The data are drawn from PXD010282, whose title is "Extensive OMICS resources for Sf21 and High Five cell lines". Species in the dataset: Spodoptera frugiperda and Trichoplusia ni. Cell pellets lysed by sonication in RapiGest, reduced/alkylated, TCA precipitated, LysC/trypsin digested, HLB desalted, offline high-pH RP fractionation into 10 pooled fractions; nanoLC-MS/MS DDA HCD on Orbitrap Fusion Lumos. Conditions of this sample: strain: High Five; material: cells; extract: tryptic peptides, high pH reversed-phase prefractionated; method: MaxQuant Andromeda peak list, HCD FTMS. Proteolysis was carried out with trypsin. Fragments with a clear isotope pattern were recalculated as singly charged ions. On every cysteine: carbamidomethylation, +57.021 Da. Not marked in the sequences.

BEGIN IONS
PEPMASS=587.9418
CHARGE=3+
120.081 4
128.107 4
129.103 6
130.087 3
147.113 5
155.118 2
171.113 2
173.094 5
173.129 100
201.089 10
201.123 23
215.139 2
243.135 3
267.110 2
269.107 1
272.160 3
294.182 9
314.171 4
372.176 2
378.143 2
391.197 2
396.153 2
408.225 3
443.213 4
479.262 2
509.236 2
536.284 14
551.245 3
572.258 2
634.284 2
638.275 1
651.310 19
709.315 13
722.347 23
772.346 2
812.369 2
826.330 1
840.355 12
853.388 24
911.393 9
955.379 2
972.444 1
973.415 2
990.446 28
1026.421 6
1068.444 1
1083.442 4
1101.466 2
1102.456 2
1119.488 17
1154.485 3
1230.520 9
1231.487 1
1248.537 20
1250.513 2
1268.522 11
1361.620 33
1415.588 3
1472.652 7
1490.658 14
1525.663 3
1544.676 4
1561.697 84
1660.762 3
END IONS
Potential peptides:
1) TVAEIEEHMAN[+0.9840]GANFK, probability 0.99
Modifications: deamidation on N11; Monoisotopic mass: 1760.8039 Da; Error: -0.2 ppm; Explained intensity: 86%; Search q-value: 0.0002; Neutral mass: 1760.804 Da
Fragment matches: 120.081 [imm(F)], 129.103 [y1-H2O], 130.087 [y1-NH3], 147.113 [y1], 171.113 [internal-VA], 173.094 [internal-AE-CO], 173.129 [a2], 201.089 [internal-AE], 201.123 [b2], 215.139 [internal-EI-CO], 243.135 [internal-EI], 267.110 [internal-EH], 269.107 [internal-HM], 272.160 [b3], 294.182 [y2], 314.171 [internal-AEI], 372.176 [internal-EIE], 378.143 [internal-EEH-H2O], 391.197 [y3-NH3], 396.153 [internal-EEH], 408.225 [y3], 443.213 [internal-AEIE], 479.262 [y4], 509.236 [internal-IEEH], 536.284 [y5], 551.245 [y10-H2O(2+)], 634.284 [y6-NH3], 651.310 [y6], 722.347 [y7], 772.346 [y14-H2O(2+)], 853.388 [y8], 973.415 [y9-NH3], 990.446 [y9], 1102.456 [y10-NH3], 1119.488 [y10], 1230.520 [y11-H2O], 1248.537 [y11], 1361.620 [y12], 1472.652 [y13-H2O], 1490.658 [y13], 1544.676 [y14-NH3], 1561.697 [y14], 1660.762 [y15]